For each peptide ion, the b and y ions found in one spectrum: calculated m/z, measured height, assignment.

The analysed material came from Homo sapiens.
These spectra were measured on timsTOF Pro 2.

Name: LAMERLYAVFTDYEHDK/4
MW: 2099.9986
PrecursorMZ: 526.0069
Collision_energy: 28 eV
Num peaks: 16
357.702 49 b6²⁺
399.199 54 y3
454.193 100 y7²⁺
527.727 33 y8²⁺
528.241 28 y4
601.313 22 b5
612.780 76 y10²⁺
691.305 74 y5
750.854 6 y12²⁺
806.332 28 y6
877.460 37 b7
907.379 54 y7
948.497 56 b8
1047.566 32 b9
1054.448 33 y8
1153.516 23 y9

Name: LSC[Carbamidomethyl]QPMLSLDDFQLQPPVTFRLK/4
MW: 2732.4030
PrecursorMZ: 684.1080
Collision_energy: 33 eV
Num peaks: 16
479.298 100 y8²⁺
489.213 58 b4
543.327 76 y9²⁺
586.265 39 b5
664.414 51 y5
717.306 66 b6
794.946 51 y13²⁺
830.390 28 b7
852.459 47 y14²⁺
860.535 50 y7
917.422 37 b8
952.517 68 y16²⁺
957.588 100 y8
1085.647 42 y9
1145.533 39 b10
1198.731 47 y10

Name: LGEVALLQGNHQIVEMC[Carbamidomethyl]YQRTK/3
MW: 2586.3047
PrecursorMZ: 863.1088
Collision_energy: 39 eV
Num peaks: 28
300.155 60 b3
399.224 60 b4
404.262 62 y3
470.261 23 b5
532.320 57 y4
558.252 66 y8²⁺
583.345 44 b6
607.786 97 y9²⁺
696.429 79 b7
728.358 65 y11²⁺
824.488 63 b8
853.909 100 y13²⁺
855.414 57 y6
881.509 57 b9
882.419 37 y14²⁺
946.449 86 y15²⁺
946.971 68 b17²⁺
986.455 36 y7
995.552 30 b10
1002.991 50 y16²⁺
1059.533 65 y17²⁺
1095.051 91 y18²⁺
1115.497 40 y8
1132.611 47 b11
1144.586 53 y19²⁺
1209.107 47 y20²⁺
1214.566 19 y9
1237.618 43 y21²⁺